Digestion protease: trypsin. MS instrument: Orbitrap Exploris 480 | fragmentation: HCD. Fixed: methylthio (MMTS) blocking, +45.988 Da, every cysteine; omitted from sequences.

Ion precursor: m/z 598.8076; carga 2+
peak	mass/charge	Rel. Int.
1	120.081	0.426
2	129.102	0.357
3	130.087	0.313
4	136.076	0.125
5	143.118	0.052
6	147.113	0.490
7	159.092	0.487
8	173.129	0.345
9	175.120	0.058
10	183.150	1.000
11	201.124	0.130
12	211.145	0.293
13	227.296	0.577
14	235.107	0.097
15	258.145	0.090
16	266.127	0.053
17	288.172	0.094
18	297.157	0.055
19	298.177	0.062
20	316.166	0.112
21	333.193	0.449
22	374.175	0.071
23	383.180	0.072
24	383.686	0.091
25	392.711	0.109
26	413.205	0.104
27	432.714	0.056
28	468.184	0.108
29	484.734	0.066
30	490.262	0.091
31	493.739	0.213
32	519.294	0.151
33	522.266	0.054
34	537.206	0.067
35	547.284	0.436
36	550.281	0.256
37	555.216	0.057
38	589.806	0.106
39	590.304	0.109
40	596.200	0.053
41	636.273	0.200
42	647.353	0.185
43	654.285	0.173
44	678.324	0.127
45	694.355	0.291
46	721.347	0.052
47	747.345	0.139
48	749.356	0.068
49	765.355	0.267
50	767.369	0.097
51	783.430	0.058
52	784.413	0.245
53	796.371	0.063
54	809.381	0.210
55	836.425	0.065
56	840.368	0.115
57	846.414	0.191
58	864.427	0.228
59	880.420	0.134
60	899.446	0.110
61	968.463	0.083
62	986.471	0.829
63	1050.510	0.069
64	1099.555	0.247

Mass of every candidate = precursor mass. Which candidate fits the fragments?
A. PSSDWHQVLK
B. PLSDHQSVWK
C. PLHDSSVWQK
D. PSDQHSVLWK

Option B, PLSDHQSVWK.

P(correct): 99%
Peak identities: 129.102: y1-H2O; 130.087: y1-NH3; 147.113: y1; 159.092: immonium W; 173.129: LS-CO internal; 183.150: a2; 201.124: LS internal; 211.145: b2; 266.127: HQ internal; 298.177: b3; 316.166: y2-NH3; 333.193: y2; 374.175: b7-H2O^2; 383.180: b7^2; 392.711: y6^2; 413.205: b4; 432.714: b8^2; 468.184: SDHQ internal; 484.734: y8-H2O^2; 493.739: y8^2; 519.294: y4; 550.281: y9^2; 589.806: precursor-H2O^2; 590.304: precursor-H2O^2 M+1; 647.353: y5; 678.324: b6; 747.345: b7-H2O; 765.355: b7; 784.413: y6; 836.425: a8; 846.414: b8-H2O; 864.427: b8; 899.446: y7; 968.463: y8-H2O; 986.471: y8; 1050.510: b9; 1099.555: y9